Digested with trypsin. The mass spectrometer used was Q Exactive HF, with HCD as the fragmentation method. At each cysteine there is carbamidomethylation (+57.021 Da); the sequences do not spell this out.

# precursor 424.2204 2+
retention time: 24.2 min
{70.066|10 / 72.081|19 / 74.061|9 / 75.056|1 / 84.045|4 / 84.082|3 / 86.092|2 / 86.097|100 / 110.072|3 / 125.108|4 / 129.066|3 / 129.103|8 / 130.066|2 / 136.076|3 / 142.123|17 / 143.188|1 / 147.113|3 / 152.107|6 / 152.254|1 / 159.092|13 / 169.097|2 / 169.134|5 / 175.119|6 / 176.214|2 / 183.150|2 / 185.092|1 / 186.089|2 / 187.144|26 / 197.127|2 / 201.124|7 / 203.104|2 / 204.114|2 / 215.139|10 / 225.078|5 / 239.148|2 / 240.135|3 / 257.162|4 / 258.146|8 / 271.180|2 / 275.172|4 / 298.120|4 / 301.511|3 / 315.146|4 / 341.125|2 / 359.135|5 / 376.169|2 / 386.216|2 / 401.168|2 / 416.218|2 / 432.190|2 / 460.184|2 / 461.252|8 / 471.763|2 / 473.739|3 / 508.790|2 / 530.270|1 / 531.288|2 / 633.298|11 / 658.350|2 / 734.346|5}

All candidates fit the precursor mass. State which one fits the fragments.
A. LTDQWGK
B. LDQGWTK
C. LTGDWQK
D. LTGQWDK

Selected: C, LTGDWQK.

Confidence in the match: 98%
Peak labels: 74.061 -> imm(T), 84.045 -> imm(Q-NH3), 84.082 -> imm(K-NH3), 86.097 -> imm(L/I), 129.103 -> y1-H2O, 147.113 -> y1, 159.092 -> imm(W), 187.144 -> a2, 197.127 -> b2-H2O, 215.139 -> b2, 257.162 -> y2-H2O, 258.146 -> y2-NH3, 275.172 -> y2, 315.146 -> int. WQ, 359.135 -> int. GDW, 460.184 -> int. TGDW, 461.252 -> y3, 633.298 -> y5, 734.346 -> y6